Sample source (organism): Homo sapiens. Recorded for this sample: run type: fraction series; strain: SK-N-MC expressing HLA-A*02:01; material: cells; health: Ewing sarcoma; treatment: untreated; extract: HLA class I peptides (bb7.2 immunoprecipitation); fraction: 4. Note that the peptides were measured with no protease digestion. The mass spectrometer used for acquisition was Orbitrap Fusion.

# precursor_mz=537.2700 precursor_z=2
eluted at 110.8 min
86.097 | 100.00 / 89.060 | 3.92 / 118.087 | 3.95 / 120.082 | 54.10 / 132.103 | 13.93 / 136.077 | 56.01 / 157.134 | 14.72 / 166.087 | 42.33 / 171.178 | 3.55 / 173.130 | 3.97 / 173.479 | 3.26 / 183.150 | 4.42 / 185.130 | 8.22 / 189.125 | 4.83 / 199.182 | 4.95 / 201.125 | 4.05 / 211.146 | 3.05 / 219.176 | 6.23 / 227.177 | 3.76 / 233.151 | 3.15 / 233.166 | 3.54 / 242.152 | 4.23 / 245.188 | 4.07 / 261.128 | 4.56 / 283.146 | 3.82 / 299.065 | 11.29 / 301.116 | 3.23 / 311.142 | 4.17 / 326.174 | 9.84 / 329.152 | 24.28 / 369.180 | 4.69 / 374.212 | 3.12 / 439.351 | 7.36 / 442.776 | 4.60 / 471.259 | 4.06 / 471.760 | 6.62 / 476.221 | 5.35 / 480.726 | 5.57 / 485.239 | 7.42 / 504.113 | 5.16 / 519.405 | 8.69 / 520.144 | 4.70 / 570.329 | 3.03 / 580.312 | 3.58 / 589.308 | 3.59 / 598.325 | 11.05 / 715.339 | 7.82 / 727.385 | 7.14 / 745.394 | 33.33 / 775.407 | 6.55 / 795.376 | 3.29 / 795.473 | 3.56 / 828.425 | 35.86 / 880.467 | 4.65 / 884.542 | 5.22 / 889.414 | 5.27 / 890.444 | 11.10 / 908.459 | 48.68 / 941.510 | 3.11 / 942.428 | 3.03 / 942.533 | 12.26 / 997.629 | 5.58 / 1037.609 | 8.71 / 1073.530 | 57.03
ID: ALGDGALFYF (confidence 0.99)
Modified residues: none | Molecular formula: C53H72N10O14 | Calculated monoisotopic mass: 1072.5229 Da | Intensity explained: 59% | Bond coverage: 6 of 9 | From protein: DNA damage-binding protein 1 (DDB1, Q16531) | Taxon: Homo sapiens | Order not shown by the fragments: A1-L2, D4-A6
Fragment assignments:
86.097 | 100.00 <imm L/I> / 89.060 | 3.92 <unknown> / 118.087 | 3.95 <unknown> / 120.082 | 54.10 <imm F> / 132.103 | 13.93 <unknown> / 136.077 | 56.01 <imm Y> / 157.134 | 14.72 <a2> / 166.087 | 42.33 <y1> / 171.178 | 3.55 <unknown> / 173.130 | 3.97 <unknown> / 173.479 | 3.26 <unknown> / 183.150 | 4.42 <unknown> / 185.130 | 8.22 <b2> / 189.125 | 4.83 <unknown> / 199.182 | 4.95 <unknown> / 201.125 | 4.05 <unknown> / 211.146 | 3.05 <unknown> / 219.176 | 6.23 <unknown> / 227.177 | 3.76 <unknown> / 233.151 | 3.15 <unknown> / 233.166 | 3.54 <unknown> / 242.152 | 4.23 <b3> / 245.188 | 4.07 <unknown> / 261.128 | 4.56 <unknown> / 283.146 | 3.82 <unknown> / 299.065 | 11.29 <unknown> / 301.116 | 3.23 <GDGA internal> / 311.142 | 4.17 <y2-18> / 326.174 | 9.84 <unknown> / 329.152 | 24.28 <y2> / 369.180 | 4.69 <unknown> / 374.212 | 3.12 <unknown> / 439.351 | 7.36 <unknown> / 442.776 | 4.60 <unknown> / 471.259 | 4.06 <unknown> / 471.760 | 6.62 <unknown> / 476.221 | 5.35 <y3> / 480.726 | 5.57 <unknown> / 485.239 | 7.42 <b6> / 504.113 | 5.16 <unknown> / 519.405 | 8.69 <unknown> / 520.144 | 4.70 <unknown> / 570.329 | 3.03 <a7> / 580.312 | 3.58 <b7-18> / 589.308 | 3.59 <y4> / 598.325 | 11.05 <b7> / 715.339 | 7.82 <unknown> / 727.385 | 7.14 <b8-18> / 745.394 | 33.33 <b8> / 775.407 | 6.55 <unknown> / 795.376 | 3.29 <unknown> / 795.473 | 3.56 <unknown> / 828.425 | 35.86 <unknown> / 880.467 | 4.65 <a9> / 884.542 | 5.22 <unknown> / 889.414 | 5.27 <y8> / 890.444 | 11.10 <b9-18> / 908.459 | 48.68 <b9> / 941.510 | 3.11 <unknown> / 942.428 | 3.03 <unknown> / 942.533 | 12.26 <unknown> / 997.629 | 5.58 <unknown> / 1037.609 | 8.71 <unknown> / 1073.530 | 57.03 <unknown>